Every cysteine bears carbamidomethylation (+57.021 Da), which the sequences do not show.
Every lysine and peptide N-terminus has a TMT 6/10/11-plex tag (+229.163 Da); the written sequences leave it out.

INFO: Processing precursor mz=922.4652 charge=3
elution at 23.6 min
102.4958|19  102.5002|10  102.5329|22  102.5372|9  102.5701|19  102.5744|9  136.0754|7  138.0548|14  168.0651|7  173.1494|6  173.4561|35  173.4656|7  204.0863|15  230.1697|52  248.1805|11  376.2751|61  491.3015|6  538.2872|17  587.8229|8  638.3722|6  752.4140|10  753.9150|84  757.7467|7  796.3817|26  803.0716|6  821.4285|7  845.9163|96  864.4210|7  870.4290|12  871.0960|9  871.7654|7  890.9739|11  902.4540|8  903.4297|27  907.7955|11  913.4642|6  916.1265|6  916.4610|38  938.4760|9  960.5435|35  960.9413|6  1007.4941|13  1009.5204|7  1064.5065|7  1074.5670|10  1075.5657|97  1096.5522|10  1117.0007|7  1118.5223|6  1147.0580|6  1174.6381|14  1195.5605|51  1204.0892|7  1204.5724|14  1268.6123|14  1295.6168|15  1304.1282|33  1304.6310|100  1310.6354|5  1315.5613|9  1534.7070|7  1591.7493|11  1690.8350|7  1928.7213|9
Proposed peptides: unidentified

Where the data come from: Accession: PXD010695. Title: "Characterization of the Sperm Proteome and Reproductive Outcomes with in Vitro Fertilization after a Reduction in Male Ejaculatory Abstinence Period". Species of origin: Homo sapiens. Sample details: material: sperm from semen; clinical group: normal. Digestion: trypsin. The peptide ions were fragmented by HCD; the mass spectrometer was Orbitrap Fusion.